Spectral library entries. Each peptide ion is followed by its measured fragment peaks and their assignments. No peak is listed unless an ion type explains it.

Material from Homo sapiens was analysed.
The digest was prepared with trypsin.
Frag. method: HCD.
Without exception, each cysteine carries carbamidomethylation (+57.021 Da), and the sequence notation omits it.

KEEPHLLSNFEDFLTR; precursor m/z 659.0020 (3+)
173.13 ... 28 int. LS-CO
175.12 ... 34 y1+
201.12 ... 19 int. LS
202.08 ... 10 int. SN
235.12 ... 41 int. PH
240.13 ... 13 b2-H2O+
249.12 ... 11 int. FE-CO
251.15 ... 11 int. HL
276.17 ... 16 y2+
277.12 ... 9 int. FE
302.64 ... 28 b5-NH3++
311.15 ... 88 b5++
348.20 ... 10 int. PHL
359.18 ... 21 b6-NH3++
367.70 ... 49 b6++
372.22 ... 17 y3-NH3+
387.19 ... 15 b3+
389.25 ... 20 y3+
424.24 ... 15 b7++
458.75 ... 10 b8-H2O++
459.24 ... 9 b8-NH3++
467.75 ... 13 b8++
516.27 ... 16 b9-NH3++
524.78 ... 15 b9++
536.32 ... 70 y4+
598.31 ... 12 b10++
604.27 ... 21 b5-NH3+
621.30 ... 84 b5+
651.35 ... 74 y5+
653.33 ... 9 parent-NH3+++
734.39 ... 24 b6+
746.38 ... 11 y12++
780.39 ... 82 y6+
794.91 ... 11 y13++
847.47 ... 10 b7+
927.46 ... 49 y7+
1024.48 ... 10 y8-NH3+
1041.50 ... 42 y8+
1048.54 ... 16 b9+
1111.50 ... 18 y9-NH3+
1128.53 ... 100 y9+
1224.59 ... 10 y10-NH3+
1241.62 ... 49 y10+
1354.70 ... 17 y11+
Match confidence: very strong